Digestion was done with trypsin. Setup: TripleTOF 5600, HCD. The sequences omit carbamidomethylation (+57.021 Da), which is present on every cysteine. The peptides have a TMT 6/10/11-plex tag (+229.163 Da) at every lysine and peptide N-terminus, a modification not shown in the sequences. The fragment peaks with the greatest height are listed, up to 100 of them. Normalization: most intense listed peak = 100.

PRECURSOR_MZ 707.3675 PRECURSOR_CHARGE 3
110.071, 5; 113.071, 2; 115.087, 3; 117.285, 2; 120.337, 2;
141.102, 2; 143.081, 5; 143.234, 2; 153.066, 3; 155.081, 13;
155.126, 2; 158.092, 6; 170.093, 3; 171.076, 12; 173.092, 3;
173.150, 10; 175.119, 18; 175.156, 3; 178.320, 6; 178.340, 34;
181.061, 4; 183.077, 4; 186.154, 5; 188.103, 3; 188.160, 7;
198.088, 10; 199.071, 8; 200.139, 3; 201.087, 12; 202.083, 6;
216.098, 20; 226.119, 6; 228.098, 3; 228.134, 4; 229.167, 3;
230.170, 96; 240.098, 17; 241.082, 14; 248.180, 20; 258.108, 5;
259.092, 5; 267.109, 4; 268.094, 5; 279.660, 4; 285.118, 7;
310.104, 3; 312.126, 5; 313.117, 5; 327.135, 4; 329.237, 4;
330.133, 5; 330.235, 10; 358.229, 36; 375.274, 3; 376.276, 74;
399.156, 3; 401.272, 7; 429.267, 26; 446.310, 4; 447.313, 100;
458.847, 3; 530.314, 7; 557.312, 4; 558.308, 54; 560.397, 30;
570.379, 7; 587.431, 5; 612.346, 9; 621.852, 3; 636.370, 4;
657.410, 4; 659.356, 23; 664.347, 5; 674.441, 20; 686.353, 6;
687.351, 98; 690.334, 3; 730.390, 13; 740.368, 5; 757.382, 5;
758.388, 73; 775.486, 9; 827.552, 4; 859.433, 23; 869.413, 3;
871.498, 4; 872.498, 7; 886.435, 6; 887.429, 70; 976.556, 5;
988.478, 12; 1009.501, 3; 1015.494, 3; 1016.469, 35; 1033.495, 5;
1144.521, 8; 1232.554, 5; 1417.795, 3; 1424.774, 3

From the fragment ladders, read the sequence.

For precursor m/z 707.3675 and charge 3+: neutral mass 2119.081 Da.

y ladder (C-terminus first), start = water + proton (19.018):
y1 376.276: +357.258 = K(+229.16)
y2 447.313: +71.037 = A
y3 560.397: +113.084 = L/I
y4 674.441: +114.044 = N
y5 775.486: +101.045 = T
y7 976.556: +201.070 = a gap that may be N + S (this step gives no order)
Step from the last y ion to MH+: 1143.53 = an unread stretch

From a start of one proton (1.007), the b ions read from the N-terminal end:
b1 358.229: +357.222 = Q with the terminal +229.16
b2 429.267: +71.038 = A
b3 558.308: +129.041 = E
b4 687.351: +129.043 = E
b5 758.388: +71.037 = A
b6 887.429: +129.041 = E
b7 1016.469: +129.040 = E
b8 1144.521: +128.052 = Q

Combined: QAEEAEEQ[gap 201.070]TNLAK. These steps give only the mass of each gap. Any L could be I.

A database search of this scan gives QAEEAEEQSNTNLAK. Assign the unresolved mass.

201.070: SN, 201.075 by calculation
The whole peptide comes to 2119.080 Da, against 2119.081 measured.

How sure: confident, 99%
Ions assigned:
* 173.092 = int. AE-CO
* 183.077 = int. AE-H2O
* 188.103 = int. QS-CO
* 198.088 = int. QS-H2O
* 200.139 = int. NL-CO
* 201.087 = int. AE
* 202.083 = int. SN
* 216.098 = int. QS
* 228.134 = int. NL
* 230.170 = intact tag
* 240.098 = int. EQ-H2O
* 241.082 = int. EE-H2O
* 258.108 = int. EQ
* 259.092 = int. EE
* 330.235 = a1
* 358.229 = b1
* 376.276 = y1
* 401.272 = a2
* 429.267 = b2
* 447.313 = y2
* 530.314 = a3
* 558.308 = b3
* 560.397 = y3
* 657.410 = y4-NH3
* 659.356 = a4
* 674.441 = y4
* 687.351 = b4
* 730.390 = a5
* 758.388 = b5
* 775.486 = y5
* 859.433 = a6
* 869.413 = b6-H2O
* 872.498 = y6-NH3
* 887.429 = b6
* 976.556 = y7
* 988.478 = a7
* 1016.469 = b7
* 1144.521 = b8